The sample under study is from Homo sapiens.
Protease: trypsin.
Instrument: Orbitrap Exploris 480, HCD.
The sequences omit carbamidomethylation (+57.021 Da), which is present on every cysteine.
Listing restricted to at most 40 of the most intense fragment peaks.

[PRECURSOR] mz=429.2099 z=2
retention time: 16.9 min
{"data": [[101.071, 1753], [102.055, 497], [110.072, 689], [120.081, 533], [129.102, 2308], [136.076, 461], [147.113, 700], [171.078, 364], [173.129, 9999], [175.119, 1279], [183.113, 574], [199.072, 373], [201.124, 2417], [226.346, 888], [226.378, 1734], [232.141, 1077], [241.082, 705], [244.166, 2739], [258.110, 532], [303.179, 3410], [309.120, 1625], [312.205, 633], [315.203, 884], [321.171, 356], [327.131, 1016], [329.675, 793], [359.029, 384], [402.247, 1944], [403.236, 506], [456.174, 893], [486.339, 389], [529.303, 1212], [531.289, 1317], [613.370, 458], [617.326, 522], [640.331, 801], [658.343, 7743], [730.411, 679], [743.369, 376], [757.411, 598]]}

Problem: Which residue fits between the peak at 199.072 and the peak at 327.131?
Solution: The residue matching the gap of 128.059 is glutamine (Q), residue mass 128.059.

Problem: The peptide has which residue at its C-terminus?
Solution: Arginine, written R.

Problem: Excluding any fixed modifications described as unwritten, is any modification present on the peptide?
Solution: Yes. Present: cyclisation to pyroglutamate on the N-terminus.

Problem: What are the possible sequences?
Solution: (pyro)-QSQEVAGR, 0.99

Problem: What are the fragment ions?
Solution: y1 (175.119), y2 (232.141), y3 (303.179), y4 (402.247), y5 (531.289), b2 (199.072), b3 (327.131), b4 (456.174), y6-H2O(2+) (321.171), b3-H2O (309.120), a2 (171.078), Imm-Q (101.071), Imm-E (102.055)

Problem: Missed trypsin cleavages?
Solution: None were missed.

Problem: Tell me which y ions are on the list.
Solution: y1, y2, y3, y4 and y5.

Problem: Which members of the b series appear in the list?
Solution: b2, b3 and b4.

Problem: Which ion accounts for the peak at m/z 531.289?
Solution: The signal at m/z 531.289 is annotated y5: the last 5 residues (EVAGR), charge 1+.